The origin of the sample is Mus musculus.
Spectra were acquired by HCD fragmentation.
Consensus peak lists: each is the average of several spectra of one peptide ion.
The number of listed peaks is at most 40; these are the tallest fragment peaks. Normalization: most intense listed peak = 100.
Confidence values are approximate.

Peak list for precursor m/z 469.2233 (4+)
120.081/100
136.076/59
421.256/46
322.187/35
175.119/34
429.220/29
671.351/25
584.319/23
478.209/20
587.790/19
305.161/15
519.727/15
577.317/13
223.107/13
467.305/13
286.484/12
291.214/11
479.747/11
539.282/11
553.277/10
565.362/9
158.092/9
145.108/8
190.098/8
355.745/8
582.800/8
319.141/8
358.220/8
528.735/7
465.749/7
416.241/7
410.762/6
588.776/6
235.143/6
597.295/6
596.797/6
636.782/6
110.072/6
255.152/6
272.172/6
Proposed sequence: [+144.1021]-RDS[+79.9663]RTDTFSYVFR - likely, 75%; alternatively [+144.1021]-RDSRT[+79.9663]DTFSYVFR - long shot, 25%
The fragments leave the site open.
Protein: Obscurin (Obscn, A2AAJ9) | Protein positions: 6885-6897 | Species: Mus musculus
Fragment annotation (best match):
imm F 120.081
imm Y 136.076
whole tag 145.108
y(1)-NH3 158.092
y(1) 175.119
y(2)-NH3 305.161
b(6)+++ 319.141
y(2) 322.187
b(2) 416.241
y(3) 421.256
b(6)-H3PO4++ 429.220
b(6)++ 478.209
b(7)-H3PO4++ 479.747
b(7)-H2O++ 519.727
b(7)++ 528.735
b(8)-H3PO4++ 553.277
y(4) 584.319
b(9)-H3PO4++ 596.797
b(9)-H3PO4++ M+1 597.295
b(9)-H2O++ 636.782
y(5) 671.351